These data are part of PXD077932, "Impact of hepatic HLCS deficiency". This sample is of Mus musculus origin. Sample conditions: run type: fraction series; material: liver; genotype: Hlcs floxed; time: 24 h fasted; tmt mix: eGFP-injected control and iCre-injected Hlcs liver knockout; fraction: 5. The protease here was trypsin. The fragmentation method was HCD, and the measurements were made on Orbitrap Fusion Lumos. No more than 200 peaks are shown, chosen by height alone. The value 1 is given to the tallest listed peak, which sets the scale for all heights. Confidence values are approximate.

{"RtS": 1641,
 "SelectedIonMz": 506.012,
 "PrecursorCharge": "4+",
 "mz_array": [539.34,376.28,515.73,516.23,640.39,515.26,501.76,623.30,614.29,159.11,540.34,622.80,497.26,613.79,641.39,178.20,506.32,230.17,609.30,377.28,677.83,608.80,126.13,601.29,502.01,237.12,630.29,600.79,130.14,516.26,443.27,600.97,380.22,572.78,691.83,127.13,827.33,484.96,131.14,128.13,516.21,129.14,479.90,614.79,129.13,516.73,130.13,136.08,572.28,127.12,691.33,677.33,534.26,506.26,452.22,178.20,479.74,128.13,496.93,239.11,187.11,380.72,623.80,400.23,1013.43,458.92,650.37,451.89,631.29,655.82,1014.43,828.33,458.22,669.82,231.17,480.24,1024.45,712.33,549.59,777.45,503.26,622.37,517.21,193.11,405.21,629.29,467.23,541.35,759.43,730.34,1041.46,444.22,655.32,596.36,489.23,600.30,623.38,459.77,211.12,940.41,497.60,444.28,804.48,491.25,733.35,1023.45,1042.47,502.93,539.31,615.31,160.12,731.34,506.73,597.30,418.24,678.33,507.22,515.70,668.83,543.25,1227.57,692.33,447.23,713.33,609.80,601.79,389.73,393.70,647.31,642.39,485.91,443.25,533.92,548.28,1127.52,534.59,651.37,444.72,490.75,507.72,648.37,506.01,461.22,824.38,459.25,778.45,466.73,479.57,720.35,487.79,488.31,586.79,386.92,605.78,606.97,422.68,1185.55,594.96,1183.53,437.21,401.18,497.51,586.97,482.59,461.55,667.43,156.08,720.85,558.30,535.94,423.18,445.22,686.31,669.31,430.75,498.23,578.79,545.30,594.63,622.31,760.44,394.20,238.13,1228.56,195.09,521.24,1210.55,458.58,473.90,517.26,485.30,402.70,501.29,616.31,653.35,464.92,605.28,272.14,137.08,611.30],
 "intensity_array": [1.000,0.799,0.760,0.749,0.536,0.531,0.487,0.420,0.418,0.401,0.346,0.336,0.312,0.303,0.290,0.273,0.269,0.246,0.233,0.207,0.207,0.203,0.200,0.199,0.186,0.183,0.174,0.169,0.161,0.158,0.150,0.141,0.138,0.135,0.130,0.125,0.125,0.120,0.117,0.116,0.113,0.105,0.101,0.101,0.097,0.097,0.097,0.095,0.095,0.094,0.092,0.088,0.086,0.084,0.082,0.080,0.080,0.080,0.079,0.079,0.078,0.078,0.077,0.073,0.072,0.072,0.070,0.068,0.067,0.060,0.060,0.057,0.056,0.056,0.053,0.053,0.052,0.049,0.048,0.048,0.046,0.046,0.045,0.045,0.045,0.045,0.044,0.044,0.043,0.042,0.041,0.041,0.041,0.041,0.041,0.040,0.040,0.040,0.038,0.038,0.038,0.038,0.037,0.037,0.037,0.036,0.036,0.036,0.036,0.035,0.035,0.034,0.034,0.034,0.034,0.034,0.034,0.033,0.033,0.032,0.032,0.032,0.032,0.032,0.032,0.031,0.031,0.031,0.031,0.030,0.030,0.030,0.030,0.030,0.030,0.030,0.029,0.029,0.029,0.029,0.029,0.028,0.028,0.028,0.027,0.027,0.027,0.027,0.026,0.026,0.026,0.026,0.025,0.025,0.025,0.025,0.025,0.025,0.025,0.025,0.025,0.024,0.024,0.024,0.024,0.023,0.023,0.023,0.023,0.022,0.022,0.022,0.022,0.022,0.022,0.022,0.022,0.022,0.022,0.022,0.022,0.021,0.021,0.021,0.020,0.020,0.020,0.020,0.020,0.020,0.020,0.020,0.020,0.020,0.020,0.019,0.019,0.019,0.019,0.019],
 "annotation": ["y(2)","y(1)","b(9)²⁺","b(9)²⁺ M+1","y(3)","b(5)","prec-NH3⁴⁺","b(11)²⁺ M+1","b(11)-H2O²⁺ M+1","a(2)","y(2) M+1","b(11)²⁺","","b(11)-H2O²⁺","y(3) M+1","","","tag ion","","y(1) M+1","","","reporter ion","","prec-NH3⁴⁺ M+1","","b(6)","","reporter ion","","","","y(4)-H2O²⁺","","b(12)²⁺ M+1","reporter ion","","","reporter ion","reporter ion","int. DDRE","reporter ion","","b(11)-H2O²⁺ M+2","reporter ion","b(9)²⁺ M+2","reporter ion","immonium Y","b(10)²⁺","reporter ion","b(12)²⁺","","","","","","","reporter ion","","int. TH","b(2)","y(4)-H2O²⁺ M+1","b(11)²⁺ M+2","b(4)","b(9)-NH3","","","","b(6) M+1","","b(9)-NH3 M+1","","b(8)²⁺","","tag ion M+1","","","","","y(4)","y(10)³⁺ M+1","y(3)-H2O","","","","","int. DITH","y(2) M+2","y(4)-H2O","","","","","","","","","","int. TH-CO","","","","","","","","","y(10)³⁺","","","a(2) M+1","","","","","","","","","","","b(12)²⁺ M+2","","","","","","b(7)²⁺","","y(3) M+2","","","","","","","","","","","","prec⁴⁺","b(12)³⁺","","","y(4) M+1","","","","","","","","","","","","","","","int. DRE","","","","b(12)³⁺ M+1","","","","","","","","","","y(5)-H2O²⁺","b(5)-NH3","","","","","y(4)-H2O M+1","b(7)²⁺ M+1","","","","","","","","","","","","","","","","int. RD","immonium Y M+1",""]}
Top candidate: SVGRDDREDITHTYK[+229.1629] (secure, 99%)
Molecular formula: C82[13C]4H138N25[15N]O30
Theoretical neutral mass: 2020.0177 Da
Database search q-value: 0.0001
Species: Mus musculus
Observed mass: 2020.019 Da
Residues the ladder does not order: S1-V2, G3-R4